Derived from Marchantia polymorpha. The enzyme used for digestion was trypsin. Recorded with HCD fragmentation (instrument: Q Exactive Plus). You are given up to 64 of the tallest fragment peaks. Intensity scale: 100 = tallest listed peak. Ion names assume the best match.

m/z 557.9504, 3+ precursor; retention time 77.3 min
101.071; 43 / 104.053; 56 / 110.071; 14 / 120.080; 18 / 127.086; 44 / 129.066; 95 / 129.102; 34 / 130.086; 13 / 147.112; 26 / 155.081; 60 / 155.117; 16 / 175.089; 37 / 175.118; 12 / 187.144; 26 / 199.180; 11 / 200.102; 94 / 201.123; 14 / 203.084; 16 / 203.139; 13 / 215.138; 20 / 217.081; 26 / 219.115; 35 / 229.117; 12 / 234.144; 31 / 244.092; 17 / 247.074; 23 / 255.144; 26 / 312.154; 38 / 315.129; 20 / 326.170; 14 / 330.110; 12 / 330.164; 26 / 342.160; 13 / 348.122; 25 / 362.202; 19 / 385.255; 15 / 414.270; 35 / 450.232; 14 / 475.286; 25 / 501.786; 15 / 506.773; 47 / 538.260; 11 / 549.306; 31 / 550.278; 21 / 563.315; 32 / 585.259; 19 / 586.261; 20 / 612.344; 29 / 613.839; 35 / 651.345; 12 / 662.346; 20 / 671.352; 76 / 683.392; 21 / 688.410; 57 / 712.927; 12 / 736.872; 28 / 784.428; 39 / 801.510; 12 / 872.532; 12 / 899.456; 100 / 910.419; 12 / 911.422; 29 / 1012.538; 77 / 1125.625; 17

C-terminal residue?
Lysine (K).

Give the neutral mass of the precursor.
By the relation M = (m/z − 1.00728) × 3, M is 1670.829 Da.

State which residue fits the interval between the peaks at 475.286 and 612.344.
The residue matching the gap of 137.058 is histidine (H), residue mass 137.059.

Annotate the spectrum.
mz,ion
101.071,a2
104.053,imm. M
110.071,imm. H
129.066,b2
129.102,y1-H2O
130.086,y1-NH3
147.112,y1
175.089,int. AM-CO
187.144,int. TL-CO
200.102,b3
201.123,int. LD-CO
203.084,int. AM
215.138,int. TL
217.081,int. DT
229.117,int. LD
234.144,y2
247.074,int. MD
312.154,int. DTL-H2O
330.110,int. MDT-H2O
330.164,int. DTL
348.122,int. MDT
362.202,y3
450.232,y8 2+
475.286,y4
506.773,y9 2+
563.315,y10 2+
612.344,y5
613.839,y11 2+
662.346,y12-H2O 2+
671.352,y12 2+
736.872,y13 2+
784.428,y7
899.456,y8
1012.538,y9
1125.625,y10

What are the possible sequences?
AGAMDTLLDTAHLQSK 99%

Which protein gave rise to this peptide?
Armadillo repeat-containing domain-containing protein (AXG93_154s2120, A0A176VLV8), residues 278 to 293.

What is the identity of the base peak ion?
Ion y8 is the peak at m/z 899.456: the last 8 residues (DTAHLQSK), charge 1+.